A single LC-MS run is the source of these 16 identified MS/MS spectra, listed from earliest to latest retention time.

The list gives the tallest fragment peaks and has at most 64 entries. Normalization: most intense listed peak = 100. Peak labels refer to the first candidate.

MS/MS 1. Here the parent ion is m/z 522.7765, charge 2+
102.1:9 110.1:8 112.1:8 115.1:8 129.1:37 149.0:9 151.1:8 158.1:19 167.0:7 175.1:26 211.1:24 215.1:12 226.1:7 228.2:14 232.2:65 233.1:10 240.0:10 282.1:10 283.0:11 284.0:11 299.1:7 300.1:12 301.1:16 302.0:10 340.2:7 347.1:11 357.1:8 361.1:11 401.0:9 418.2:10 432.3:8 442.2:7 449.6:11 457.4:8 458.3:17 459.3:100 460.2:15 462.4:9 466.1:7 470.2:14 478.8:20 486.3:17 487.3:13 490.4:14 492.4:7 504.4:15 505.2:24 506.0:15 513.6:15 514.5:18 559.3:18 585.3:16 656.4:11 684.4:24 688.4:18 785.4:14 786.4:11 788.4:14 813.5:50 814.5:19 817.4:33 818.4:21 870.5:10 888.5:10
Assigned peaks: y1 +R at 175.1 | y2 +G at 232.2 | y3 +E at 361.1 | y4 +V at 460.2 | y5 +V at 559.3 | y6 +E at 688.4 | y7 +E at 817.4 | b2 +AR at 228.2 | b3 +E at 357.1 | b4 +E at 486.3 | b5 +V at 585.3 | b6 +V at 684.4 | b7 +E at 813.5 | b8 +G at 870.5 | y2-NH3 at 215.1 | y4-H2O at 442.2 | b2-NH3 at 211.1 | b3-NH3 at 340.2 | a4 at 458.3 | b7 isotope at 814.5 | y7 isotope at 818.4
Call: AREEVVEGR, probability 99%
Precursor error: +2.4 ppm | Bond coverage: 7 of 8 | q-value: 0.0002

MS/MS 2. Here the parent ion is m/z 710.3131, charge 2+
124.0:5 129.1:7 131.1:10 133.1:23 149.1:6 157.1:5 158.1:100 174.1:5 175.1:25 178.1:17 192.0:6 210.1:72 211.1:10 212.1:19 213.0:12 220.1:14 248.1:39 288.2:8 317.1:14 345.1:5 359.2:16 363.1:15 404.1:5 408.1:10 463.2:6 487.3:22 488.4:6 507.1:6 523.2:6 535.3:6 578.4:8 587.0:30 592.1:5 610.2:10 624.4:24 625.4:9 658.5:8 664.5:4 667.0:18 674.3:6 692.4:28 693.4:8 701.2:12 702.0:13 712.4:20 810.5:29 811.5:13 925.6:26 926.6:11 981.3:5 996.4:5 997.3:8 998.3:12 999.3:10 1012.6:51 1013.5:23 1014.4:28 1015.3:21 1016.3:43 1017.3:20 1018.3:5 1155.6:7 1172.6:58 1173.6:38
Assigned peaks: y1 +R at 175.1 | y2 +L at 288.2 | y3 +A at 359.2 | y4 +Q at 487.3 | y5 +H at 624.4 | y7 +VS at 810.5 | y8 +D at 925.6 | y8^2+ at 463.2 | y9 +S at 1012.6 | y9^2+ at 507.1 | y10 +C[Carbamidomethyl] at 1172.6 | y10^2+ at 587.0 | y11^2+ +C[Carbamidomethyl] at 667.0 | b2 +SC[Carbamidomethyl] at 248.1 | b3 +C[Carbamidomethyl] at 408.1 | b5 +SD at 610.2 | y1-H2O at 157.1 | y1-NH3 at 158.1 | y10-NH3 at 1155.6 | b5-H2O at 592.1 | a2 at 220.1 | parent-H2O^2+ at 701.2 | y4 isotope at 488.4 | y5 isotope at 625.4 | y7 isotope at 811.5 | y8 isotope at 926.6 | y9 isotope at 1013.5 | y10 isotope at 1173.6
Call: SC[Carbamidomethyl]C[Carbamidomethyl]SDVSHQALR, probability 99%
Precursor error: +6.0 ppm | Bond coverage: 10 of 11 | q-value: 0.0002

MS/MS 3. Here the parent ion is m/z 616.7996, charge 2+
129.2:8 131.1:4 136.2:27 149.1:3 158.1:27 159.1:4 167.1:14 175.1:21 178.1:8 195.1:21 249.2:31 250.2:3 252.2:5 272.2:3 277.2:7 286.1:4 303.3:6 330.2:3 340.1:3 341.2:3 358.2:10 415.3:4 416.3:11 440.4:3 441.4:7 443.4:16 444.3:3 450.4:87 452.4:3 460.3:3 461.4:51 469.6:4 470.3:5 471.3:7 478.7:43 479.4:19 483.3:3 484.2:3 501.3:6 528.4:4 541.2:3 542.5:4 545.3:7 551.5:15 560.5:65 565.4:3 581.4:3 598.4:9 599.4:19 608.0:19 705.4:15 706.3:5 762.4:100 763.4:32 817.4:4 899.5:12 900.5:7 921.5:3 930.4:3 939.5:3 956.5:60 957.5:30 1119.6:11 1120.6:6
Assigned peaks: y1 +R at 175.1 | y2 +Q at 303.3 | y3 +I at 416.3 | y4 +E at 545.3 | y5 +C[Carbamidomethyl] at 705.4 | y6 +G at 762.4 | y7 +H at 899.5 | y7^2+ at 450.4 | y8 +G at 956.5 | y8^2+ at 478.7 | y9 +Y at 1119.6 | y9^2+ at 560.5 | b2 +IY at 277.2 | b4 +GH at 471.3 | b7 +GC[Carbamidomethyl]E at 817.4 | b8 +I at 930.4 | y1-NH3 at 158.1 | y2-NH3 at 286.1 | y8-NH3 at 939.5 | y9-H2O^2+ at 551.5 | a2 at 249.2 | a4 at 443.4 | parent-H2O^2+ at 608.0 | Imm-Y at 136.2 | y5 isotope at 706.3 | y6 isotope at 763.4 | y7 isotope at 900.5 | y8 isotope at 957.5 | y9 isotope at 1120.6
Call: IYGHGC[Carbamidomethyl]EIQR, probability 99%
Precursor error: +6.4 ppm | Bond coverage: 9 of 9 | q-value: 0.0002

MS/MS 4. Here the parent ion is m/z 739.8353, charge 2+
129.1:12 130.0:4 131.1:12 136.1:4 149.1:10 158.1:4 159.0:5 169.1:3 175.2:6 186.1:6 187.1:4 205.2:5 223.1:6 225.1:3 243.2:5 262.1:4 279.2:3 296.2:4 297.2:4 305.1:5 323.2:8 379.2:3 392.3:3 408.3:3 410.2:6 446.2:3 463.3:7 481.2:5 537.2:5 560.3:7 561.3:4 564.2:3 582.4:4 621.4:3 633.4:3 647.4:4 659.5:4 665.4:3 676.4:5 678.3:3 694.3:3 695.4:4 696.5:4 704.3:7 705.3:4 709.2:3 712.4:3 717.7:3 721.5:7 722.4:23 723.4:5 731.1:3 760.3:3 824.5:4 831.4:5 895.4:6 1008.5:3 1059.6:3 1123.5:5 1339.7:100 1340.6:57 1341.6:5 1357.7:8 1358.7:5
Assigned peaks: y1 +R at 175.2 | y2 +S at 262.1 | y6 at 709.2 | y7 +D at 824.5 | y8 +A at 895.4 | y9 +L at 1008.5 | y10 +D at 1123.5 | y12^2+ +GL at 647.4 | b2 +GQ at 186.1 | b3 +G at 243.2 | b2-NH3 at 169.1 | b3-H2O at 225.1
Call: GQGLDLADM[Oxidation]NDASR, probability 90%
Precursor error: +6.3 ppm | Bond coverage: 9 of 13 | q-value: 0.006

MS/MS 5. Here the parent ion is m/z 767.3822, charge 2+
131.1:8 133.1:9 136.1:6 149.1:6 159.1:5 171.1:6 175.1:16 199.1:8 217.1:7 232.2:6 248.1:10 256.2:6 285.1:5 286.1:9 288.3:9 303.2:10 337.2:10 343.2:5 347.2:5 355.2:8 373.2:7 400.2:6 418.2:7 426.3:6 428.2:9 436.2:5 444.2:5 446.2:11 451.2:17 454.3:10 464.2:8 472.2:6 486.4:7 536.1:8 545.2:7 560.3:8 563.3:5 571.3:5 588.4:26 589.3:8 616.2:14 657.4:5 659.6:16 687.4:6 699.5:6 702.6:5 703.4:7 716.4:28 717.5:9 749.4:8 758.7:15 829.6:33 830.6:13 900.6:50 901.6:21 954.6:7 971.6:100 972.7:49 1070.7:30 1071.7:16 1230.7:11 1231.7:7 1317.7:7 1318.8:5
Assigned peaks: y1 +R at 175.1 | y2 +L at 288.3 | y3 +Y at 451.2 | y4 +H at 588.4 | y5 +Q at 716.4 | y6 +L at 829.6 | y7 +A at 900.6 | y8 +A at 971.6 | y8^2+ at 486.4 | y9 +V at 1070.7 | y9^2+ at 536.1 | y10 +C[Carbamidomethyl] at 1230.7 | y11 +S at 1317.7 | y11^2+ at 659.6 | b2 +ES at 217.1 | b4 +SC[Carbamidomethyl] at 464.2 | b5 +V at 563.3 | y4-NH3 at 571.3 | y5-NH3 at 699.5 | y8-NH3 at 954.6 | b2-H2O at 199.1 | b3-H2O at 286.1 | b4-H2O at 446.2 | b5-H2O at 545.2 | b7-H2O at 687.4 | a4 at 436.2 | y10^2+ or b6-H2O at 616.2 | parent-H2O^2+ at 758.7 | Imm-Y at 136.1 | y4 isotope at 589.3 | y5 isotope at 717.5 | y6 isotope at 830.6 | y7 isotope at 901.6 | y8 isotope at 972.7 | y9 isotope at 1071.7 | y10 isotope at 1231.7 | y11 isotope at 1318.8
Call: ESSC[Carbamidomethyl]VAALQHYLR, probability 99%
Precursor error: +6.1 ppm | Bond coverage: 11 of 12 | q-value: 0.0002

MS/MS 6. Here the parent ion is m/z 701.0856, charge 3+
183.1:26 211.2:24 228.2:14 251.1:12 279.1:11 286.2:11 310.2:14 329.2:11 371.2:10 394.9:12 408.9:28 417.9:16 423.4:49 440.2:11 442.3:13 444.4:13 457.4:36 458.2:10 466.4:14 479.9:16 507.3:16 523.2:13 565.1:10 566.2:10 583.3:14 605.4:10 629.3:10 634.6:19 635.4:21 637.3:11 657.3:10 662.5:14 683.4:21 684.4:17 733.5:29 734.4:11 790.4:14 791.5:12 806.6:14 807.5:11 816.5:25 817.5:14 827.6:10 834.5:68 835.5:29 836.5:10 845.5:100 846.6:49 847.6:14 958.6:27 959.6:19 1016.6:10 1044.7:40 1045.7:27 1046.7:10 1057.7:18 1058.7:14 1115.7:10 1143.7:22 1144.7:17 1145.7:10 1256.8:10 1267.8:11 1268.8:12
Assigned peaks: y5 at 507.3 | y6 +K at 635.4 | y8 +PL at 845.5 | y9 +L at 958.6 | y9^2+ at 479.9 | y10 +V at 1057.7 | y12 +PL at 1267.8 | y12^2+ at 634.6 | y13^3+ +T at 457.4 | b3 +RLT at 371.2 | b5 +SF at 605.4 | b6 +G at 662.5 | b7 +A at 733.5 | b8 +T at 834.5 | b8^2+ at 417.9 | b9^2+ +P at 466.4 | b10 +L at 1044.7 | b11 +V at 1143.7 | b12 +L at 1256.8 | y8-H2O at 827.6 | b8-H2O at 816.5 | y12^3+ or y8^2+ at 423.4 | b7 isotope at 734.4 | b8 isotope at 835.5 | y8 isotope at 846.6 | y9 isotope at 959.6 | b10 isotope at 1045.7 | y10 isotope at 1058.7 | b11 isotope at 1144.7
Call: RLTSFGATPLVLPLKTTSAK, probability 99%
Precursor error: +2.0 ppm | Bond coverage: 11 of 19 | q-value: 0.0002

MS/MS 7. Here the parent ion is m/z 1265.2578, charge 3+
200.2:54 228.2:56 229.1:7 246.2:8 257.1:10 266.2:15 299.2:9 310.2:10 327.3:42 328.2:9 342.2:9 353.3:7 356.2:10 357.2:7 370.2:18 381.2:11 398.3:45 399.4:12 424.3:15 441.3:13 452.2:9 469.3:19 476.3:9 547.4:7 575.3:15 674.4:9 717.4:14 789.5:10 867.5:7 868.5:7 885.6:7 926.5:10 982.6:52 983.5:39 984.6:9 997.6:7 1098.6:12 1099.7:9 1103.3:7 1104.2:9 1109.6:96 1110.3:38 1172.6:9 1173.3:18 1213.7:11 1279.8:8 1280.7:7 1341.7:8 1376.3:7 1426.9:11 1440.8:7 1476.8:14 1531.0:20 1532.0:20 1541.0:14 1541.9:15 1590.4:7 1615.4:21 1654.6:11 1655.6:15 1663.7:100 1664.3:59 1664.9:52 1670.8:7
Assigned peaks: y2 +VK at 246.2 | y6 at 674.4 | y7 +D at 789.5 | y8 +H at 926.5 | y9 +A at 997.6 | y10 +T at 1098.6 | y11 +D at 1213.7 | y12 +Q at 1341.7 | y13 +V at 1440.8 | y21^2+ at 1172.6 | y24^2+ +YED at 1376.3 | y27^2+ +PLV at 1531.0 | y30^2+ +PPA at 1663.7 | y30^3+ at 1109.6 | b2 +NI at 228.2 | b3 +V at 327.3 | b4 +A at 398.3 | b5 +A at 469.3 | b3-NH3 at 310.2 | b4-NH3 at 381.2 | b5-NH3 at 452.2 | b8-NH3 at 717.4 | b21-H2O^2+ at 1104.2 | a2 at 200.2 | a3 at 299.2 | a4 at 370.2 | a5 at 441.3 | b4 isotope at 399.4 | y10 isotope at 1099.7
Call: NIVAAPPAPLVYEDPAEC[Carbamidomethyl]DDSEVQDTAHDEAVEVK, probability 90%
Precursor error: +5.4 ppm | Bond coverage: 16 of 34 | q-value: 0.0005

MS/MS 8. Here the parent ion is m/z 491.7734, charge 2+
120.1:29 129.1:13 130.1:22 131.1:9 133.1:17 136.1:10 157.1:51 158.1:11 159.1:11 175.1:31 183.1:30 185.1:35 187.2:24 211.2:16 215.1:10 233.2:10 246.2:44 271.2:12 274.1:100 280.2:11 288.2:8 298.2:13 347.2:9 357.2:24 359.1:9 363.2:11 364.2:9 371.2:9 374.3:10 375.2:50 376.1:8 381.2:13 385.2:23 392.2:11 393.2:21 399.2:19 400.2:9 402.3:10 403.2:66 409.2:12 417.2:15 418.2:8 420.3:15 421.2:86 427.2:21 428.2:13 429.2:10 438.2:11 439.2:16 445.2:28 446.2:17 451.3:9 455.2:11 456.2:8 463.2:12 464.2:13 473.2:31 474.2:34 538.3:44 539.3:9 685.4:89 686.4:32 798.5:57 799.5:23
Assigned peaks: y1 +R at 175.1 | y2 +L at 288.2 | y3 +Y at 451.3 | y4 +S at 538.3 | y5 +F at 685.4 | y6 +L at 798.5 | b2 +SP at 185.1 | b3 +L at 298.2 | b4 +F at 445.2 | y2-NH3 at 271.2 | b3-H2O at 280.2 | b4-H2O at 427.2 | a2 at 157.1 | Imm-F at 120.1 | Imm-Y at 136.1 | y4 isotope at 539.3 | y5 isotope at 686.4 | y6 isotope at 799.5
Call: SPLFSYLR, probability 99%
Precursor error: +3.9 ppm | Bond coverage: 6 of 7 | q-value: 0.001

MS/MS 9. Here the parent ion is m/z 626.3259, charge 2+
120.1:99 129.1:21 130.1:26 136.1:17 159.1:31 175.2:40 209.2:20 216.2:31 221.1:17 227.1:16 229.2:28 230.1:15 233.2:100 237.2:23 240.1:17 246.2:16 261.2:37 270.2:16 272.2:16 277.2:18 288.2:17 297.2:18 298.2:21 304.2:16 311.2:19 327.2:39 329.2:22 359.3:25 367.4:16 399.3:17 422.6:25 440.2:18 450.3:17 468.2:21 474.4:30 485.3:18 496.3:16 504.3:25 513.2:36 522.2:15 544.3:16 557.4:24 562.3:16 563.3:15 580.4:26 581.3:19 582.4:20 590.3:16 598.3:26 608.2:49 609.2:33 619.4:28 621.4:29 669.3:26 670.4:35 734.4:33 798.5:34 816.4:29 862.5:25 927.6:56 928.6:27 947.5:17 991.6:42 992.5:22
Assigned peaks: y1 +R at 175.2 | y2 +A at 246.2 | y3 +L at 359.3 | y4 +D at 474.4 | y5 +M[Oxidation] at 621.4 | y5^2+ at 311.2 | y6 +L at 734.4 | y7 +Q at 862.5 | y8 +E at 991.6 | y8^2+ at 496.3 | b2 +LF at 261.2 | y2-NH3 at 229.2 | a2 at 233.2 | Imm-F at 120.1 | y8 isotope at 992.5
Call: LFEQLM[Oxidation]DLAR, probability 99%
Precursor error: +3.5 ppm | Bond coverage: 8 of 9 | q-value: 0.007

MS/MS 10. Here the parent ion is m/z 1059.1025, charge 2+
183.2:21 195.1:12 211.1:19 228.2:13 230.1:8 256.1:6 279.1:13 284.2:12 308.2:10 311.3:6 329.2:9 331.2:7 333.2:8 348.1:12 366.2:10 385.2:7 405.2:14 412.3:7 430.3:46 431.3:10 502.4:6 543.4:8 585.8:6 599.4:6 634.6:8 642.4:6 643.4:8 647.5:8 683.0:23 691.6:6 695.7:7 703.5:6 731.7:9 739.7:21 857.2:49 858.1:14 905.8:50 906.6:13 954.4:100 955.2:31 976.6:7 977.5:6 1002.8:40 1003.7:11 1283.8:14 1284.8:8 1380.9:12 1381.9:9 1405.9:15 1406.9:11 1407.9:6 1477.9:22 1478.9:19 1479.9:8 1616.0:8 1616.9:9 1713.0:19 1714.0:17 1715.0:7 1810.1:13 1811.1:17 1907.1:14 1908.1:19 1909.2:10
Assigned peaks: y2 +WK at 333.2 | y3 +P at 430.3 | y4 +L at 543.4 | y14 at 1405.9 | y14^2+ at 703.5 | y16 +PL at 1616.0 | y17 +P at 1713.0 | y17^2+ at 857.2 | y18 +P at 1810.1 | y18^2+ at 905.8 | y19 +P at 1907.1 | y19^2+ at 954.4 | y20^2+ +P at 1002.8 | b2 +LP at 211.1 | b3 +P at 308.2 | b4 +P at 405.2 | b5 +P at 502.4 | b6 +P at 599.4 | y3-H2O at 412.3 | a2 at 183.2 | y3 isotope at 431.3 | y14 isotope at 1406.9 | y16 isotope at 1616.9 | y17 isotope at 1714.0 | y18 isotope at 1811.1 | y19 isotope at 1908.1
Call: LPPPPPLPGAVASTHAALPWK, probability 99%
Precursor error: +3.4 ppm | Bond coverage: 10 of 20 | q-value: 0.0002

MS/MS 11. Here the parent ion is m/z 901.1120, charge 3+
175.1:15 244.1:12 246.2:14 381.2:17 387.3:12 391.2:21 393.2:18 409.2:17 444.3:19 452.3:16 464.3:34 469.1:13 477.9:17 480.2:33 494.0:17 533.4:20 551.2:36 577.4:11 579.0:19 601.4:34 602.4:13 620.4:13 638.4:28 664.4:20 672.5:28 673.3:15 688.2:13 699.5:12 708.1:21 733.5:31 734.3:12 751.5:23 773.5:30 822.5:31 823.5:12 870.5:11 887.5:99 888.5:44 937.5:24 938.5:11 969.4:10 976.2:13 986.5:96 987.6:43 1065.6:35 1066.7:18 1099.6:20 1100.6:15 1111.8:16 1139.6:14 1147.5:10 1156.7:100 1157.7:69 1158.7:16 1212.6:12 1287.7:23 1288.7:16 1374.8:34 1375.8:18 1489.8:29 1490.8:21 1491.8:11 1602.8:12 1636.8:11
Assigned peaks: y1 +R at 175.1 | y2 +A at 246.2 | y3 +F at 393.2 | y4 +A at 464.3 | y5 +H at 601.4 | y6 +A at 672.5 | y7 +T at 773.5 | y7^2+ at 387.3 | y8 +N at 887.5 | y8^2+ at 444.3 | y9 +V at 986.5 | y9^2+ at 494.0 | y10 +L at 1099.6 | y11 +G at 1156.7 | y11^2+ at 579.0 | y13 +AM[Oxidation] at 1374.8 | y13^2+ at 688.2 | y14 +D at 1489.8 | y15 +F at 1636.8 | y18^2+ +ADQ at 976.2 | y21^2+ +ASI at 1111.8 | y22^2+ +A at 1147.5 | b4 at 409.2 | b5 +A at 480.2 | b6 +A at 551.2 | b7 +S at 638.4 | b8 +I at 751.5 | b9 +A at 822.5 | b10 +D at 937.5 | b11 +Q at 1065.6 | b12 +F at 1212.6 | b13^2+ +D at 664.4 | b16 +AM[Oxidation]G at 1602.8 | y8-NH3 at 870.5 | y11-NH3 at 1139.6 | b4-H2O at 391.2 | b7-H2O at 620.4 | b8-H2O at 733.5 | a5 at 452.3 | b6-H2O or b11^2+ at 533.4 | y5 isotope at 602.4 | y6 isotope at 673.3 | b8-H2O isotope at 734.3 | b9 isotope at 823.5 | y8 isotope at 888.5 | b10 isotope at 938.5 | y9 isotope at 987.6 | b11 isotope at 1066.7 | y10 isotope at 1100.6 | y11 isotope at 1157.7 | y13 isotope at 1375.8 | y14 isotope at 1490.8
Call: LASHAASIADQFDAM[Oxidation]GLVNTAHAFAR, probability 99%
Precursor error: +2.3 ppm | Bond coverage: 21 of 25 | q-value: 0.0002

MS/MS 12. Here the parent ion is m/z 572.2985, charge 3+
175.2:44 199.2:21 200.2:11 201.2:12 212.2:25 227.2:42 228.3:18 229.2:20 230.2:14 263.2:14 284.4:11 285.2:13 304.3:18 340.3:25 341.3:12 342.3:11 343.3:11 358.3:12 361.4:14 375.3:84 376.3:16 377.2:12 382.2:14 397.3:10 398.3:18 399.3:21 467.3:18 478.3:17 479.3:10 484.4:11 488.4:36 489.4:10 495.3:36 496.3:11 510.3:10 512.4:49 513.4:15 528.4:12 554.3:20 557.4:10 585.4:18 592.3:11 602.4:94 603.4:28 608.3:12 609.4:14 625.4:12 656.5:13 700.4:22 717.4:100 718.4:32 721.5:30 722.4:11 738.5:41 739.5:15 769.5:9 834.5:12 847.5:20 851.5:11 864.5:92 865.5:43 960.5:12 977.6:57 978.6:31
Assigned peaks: y1 +R at 175.2 | y2 +E at 304.3 | y3 +A at 375.3 | y4 +L at 488.4 | y5 +N at 602.4 | y6 +D at 717.4 | y7 +F at 864.5 | y8 +L at 977.6 | b4 at 398.3 | b5 +N at 512.4 | b6 +P at 609.4 | b7 +E at 738.5 | b8 +L at 851.5 | b10^2+ +FD at 557.4 | y3-NH3 at 358.3 | y5-NH3 at 585.4 | y6-NH3 at 700.4 | y7-NH3 at 847.5 | y8-NH3 at 960.5 | b5-NH3 at 495.3 | a5 at 484.4 | y3 isotope at 376.3 | b5-NH3 isotope at 496.3 | b5 isotope at 513.4 | y5 isotope at 603.4 | y6 isotope at 718.4 | b7 isotope at 739.5 | y7 isotope at 865.5 | y8 isotope at 978.6
Call: IGINNPELFDNLAER, probability 99%
Precursor error: +3.0 ppm | Bond coverage: 11 of 14 | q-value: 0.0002

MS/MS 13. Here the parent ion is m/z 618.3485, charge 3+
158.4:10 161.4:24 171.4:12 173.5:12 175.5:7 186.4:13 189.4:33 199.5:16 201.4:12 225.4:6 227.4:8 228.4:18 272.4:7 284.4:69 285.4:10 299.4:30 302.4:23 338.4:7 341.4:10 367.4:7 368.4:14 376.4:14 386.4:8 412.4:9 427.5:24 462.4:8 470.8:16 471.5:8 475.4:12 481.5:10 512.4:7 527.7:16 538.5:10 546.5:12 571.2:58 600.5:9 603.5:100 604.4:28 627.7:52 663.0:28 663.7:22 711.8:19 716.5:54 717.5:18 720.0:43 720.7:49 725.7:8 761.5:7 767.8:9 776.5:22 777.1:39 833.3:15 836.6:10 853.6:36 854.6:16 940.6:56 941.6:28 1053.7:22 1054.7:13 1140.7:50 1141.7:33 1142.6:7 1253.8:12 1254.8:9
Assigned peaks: y3 +SNR at 376.4 | y4 +V at 475.4 | y5 +A at 546.5 | y6 +G at 603.5 | y7 +I at 716.5 | y8 +H at 853.6 | y8^2+ at 427.5 | y9 +S at 940.6 | y9^2+ at 470.8 | y10 +L at 1053.7 | y10^2+ at 527.7 | y11 +S at 1140.7 | y11^2+ at 571.2 | y12 +L at 1253.8 | y12^2+ at 627.7 | y13^2+ +A at 663.0 | y14^2+ +N at 720.0 | y15^2+ +L at 776.5 | y16^2+ +L at 833.3 | b6 at 600.5 | y2-NH3 at 272.4 | y8-NH3 at 836.6 | b5-NH3 at 512.4 | y6^2+ or b3 at 302.4 | y6 isotope at 604.4 | y7 isotope at 717.5 | y8 isotope at 854.6 | y9 isotope at 941.6 | y10 isotope at 1054.7 | y11 isotope at 1141.7 | y12 isotope at 1254.8
Call: TSLLNALSLSHIGAVSNR, probability 99%
Precursor error: +3.8 ppm | Bond coverage: 14 of 17 | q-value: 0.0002

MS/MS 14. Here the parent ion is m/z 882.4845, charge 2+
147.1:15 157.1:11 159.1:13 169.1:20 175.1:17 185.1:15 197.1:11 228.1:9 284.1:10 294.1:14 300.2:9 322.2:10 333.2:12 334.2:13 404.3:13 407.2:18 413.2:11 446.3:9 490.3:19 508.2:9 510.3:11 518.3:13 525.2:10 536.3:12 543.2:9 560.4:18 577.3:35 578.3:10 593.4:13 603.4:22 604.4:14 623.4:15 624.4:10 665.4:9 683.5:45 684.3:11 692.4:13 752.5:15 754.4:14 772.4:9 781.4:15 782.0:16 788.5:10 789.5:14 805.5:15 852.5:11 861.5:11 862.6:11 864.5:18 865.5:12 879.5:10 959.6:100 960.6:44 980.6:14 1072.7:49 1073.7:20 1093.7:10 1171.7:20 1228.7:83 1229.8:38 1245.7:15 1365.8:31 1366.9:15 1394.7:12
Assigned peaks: y5 at 577.3 | y7 +WV at 862.6 | y8 +P at 959.6 | y9 +L at 1072.7 | y10 +V at 1171.7 | y11 +G at 1228.7 | y12 +H at 1365.8 | y12^2+ at 683.5 | y14^2+ +PV at 781.4 | b3 +TTP at 300.2 | b5 +VH at 536.3 | b6 +G at 593.4 | b7 +V at 692.4 | b8 +L at 805.5 | y1-H2O at 157.1 | y5-NH3 at 560.4 | b2-H2O at 185.1 | b5-H2O at 518.3 | y1 or a2 at 175.1 | Imm-W at 159.1 | y5 isotope at 578.3 | y8 isotope at 960.6 | y9 isotope at 1073.7 | y11 isotope at 1229.8 | y12 isotope at 1366.9
Call: TTPVHGVLPWVPGFTR, probability 99%
Precursor error: +1.5 ppm | Bond coverage: 9 of 15 | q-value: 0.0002

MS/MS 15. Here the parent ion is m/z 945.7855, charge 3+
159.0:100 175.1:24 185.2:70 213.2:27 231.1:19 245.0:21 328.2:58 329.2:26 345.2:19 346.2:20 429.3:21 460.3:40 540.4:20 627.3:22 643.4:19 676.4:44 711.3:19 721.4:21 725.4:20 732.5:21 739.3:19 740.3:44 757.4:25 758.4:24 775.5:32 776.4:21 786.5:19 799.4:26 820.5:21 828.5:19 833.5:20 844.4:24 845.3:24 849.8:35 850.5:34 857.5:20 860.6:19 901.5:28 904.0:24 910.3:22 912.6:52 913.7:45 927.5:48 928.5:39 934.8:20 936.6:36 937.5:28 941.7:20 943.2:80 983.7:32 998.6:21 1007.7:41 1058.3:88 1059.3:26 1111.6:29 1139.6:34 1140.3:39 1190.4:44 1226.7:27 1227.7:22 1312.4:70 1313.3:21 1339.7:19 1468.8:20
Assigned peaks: y1 +R at 175.1 | y4 +AIT at 460.3 | y6 +TD at 676.4 | y7 +V at 775.5 | y8 +H at 912.6 | y9 +A at 983.7 | y10 +Q at 1111.6 | y11 +D at 1226.7 | y12 +L at 1339.7 | y13 +E at 1468.8 | y14^2+ +E at 799.4 | y15^2+ +T at 849.8 | y16^2+ +W at 943.2 | y17^2+ +E at 1007.7 | y18^2+ +T at 1058.3 | y19^2+ +Y at 1139.6 | y20^2+ +T at 1190.4 | y22^2+ +DE at 1312.4 | b2 +VL at 213.2 | b3 +D at 328.2 | b6 +ETY at 721.4 | y7-H2O at 757.4 | y17-H2O^2+ at 998.6 | a2 at 185.2 | a4 at 429.3 | Imm-W at 159.0 | y7 isotope at 776.4 | y11 isotope at 1227.7
Call: VLDETYTEWTEELDQAHVTDAITR, probability 99%
Precursor error: +3.5 ppm | Bond coverage: 19 of 23 | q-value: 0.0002

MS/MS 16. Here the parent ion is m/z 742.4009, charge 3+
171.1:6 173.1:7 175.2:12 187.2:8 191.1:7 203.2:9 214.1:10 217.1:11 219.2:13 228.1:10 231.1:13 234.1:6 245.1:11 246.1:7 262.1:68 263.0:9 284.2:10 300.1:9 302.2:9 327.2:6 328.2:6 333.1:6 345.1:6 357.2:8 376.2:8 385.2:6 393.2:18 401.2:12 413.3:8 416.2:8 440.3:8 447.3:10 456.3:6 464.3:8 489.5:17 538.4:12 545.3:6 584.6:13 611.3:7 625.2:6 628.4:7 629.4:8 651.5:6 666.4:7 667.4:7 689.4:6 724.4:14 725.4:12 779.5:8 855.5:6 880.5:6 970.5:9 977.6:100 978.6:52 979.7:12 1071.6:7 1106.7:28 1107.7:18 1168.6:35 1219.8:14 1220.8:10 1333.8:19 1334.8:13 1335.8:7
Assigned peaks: y1 +R at 175.2 | y3 +LI at 401.2 | y4 +H at 538.4 | y5 +Q at 666.4 | y6 +L at 779.5 | y7 +T at 880.5 | y8 +P at 977.6 | y8^2+ at 489.5 | y9 +E at 1106.7 | y10 +L at 1219.8 | y11 +N at 1333.8 | y11^2+ at 667.4 | b2 +FN at 262.1 | b3 +M at 393.2 | b2-NH3 at 245.1 | b3-NH3 at 376.2 | a2 at 234.1 | a4 at 464.3 | y8 isotope at 978.6 | y9 isotope at 1107.7 | y10 isotope at 1220.8 | y11 isotope at 1334.8
Call: FNMVATEVNLEPTLQHLIR, probability 99%
Precursor error: +6.0 ppm | Bond coverage: 12 of 18 | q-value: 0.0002

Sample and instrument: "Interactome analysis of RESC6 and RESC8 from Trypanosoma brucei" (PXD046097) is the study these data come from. The biological material was derived from Trypanosoma brucei. Conditions of this sample: strain: procyclic form 29-13; material: mitochondrial extract; extract: streptavidin pulldown of biotinylated proteins; genotype: RESC6-TurboID, RESC14 RNAi. Protease for the digest: trypsin. How were the spectra acquired? On Orbitrap Fusion Lumos, using HCD. Fragment masses are of low resolution, good to about 0.5 m/z.